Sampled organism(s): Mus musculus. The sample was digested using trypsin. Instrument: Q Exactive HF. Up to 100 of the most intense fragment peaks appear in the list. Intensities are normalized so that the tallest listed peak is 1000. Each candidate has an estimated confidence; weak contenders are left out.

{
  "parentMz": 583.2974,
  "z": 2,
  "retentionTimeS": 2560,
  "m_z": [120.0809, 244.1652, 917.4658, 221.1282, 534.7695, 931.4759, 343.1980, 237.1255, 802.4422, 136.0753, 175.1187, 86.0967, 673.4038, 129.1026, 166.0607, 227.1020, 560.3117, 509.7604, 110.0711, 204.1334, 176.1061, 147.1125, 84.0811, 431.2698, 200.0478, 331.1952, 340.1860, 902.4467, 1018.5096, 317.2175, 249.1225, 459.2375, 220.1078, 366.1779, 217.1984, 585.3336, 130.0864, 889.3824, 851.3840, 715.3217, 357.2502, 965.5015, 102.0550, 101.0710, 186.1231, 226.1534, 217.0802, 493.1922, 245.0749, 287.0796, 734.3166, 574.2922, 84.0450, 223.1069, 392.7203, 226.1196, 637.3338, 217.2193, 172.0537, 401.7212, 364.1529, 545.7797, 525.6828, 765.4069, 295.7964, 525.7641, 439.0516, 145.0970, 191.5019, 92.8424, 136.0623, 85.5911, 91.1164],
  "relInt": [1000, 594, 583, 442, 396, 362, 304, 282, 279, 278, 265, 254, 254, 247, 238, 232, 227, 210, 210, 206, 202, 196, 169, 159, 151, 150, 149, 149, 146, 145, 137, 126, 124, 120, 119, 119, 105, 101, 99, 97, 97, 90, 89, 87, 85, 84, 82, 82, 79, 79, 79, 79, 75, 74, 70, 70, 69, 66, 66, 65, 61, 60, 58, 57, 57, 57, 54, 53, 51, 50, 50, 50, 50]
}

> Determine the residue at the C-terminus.
Arginine [R].

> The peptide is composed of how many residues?
A total of 9 residues.

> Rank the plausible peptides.
FTDELEQKR (very high, 99%)

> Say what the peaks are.
120.0809 immonium F | 917.4658 y7 | 221.1282 a2 | 802.4422 y6 | 175.1187 y1 | 86.0967 immonium L/I | 673.4038 y5 | 560.3117 y4 | 509.7604 y8^2 | 84.0811 immonium K-17 | 431.2698 y3 | 1018.5096 y8 | 249.1225 b2 | 459.2375 y7^2 | 102.0550 immonium E | 101.0710 immonium Q | 493.1922 b4 | 574.2922 precursor-18^2 | 84.0450 immonium E-18 | 392.7203 y6-18^2 | 401.7212 y6^2 | 364.1529 b3

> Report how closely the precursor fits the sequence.
Calculation gives m/z 583.2960, hence an error of +2.4 ppm.

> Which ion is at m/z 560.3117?
The ion y4 gives the peak at m/z 560.3117; it corresponds to the last 4 residues (EQKR), charge 1+.

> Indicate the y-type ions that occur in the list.
y1, y3, y4, y5, y6, y7 and y8.

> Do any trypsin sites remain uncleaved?
1, located after K8.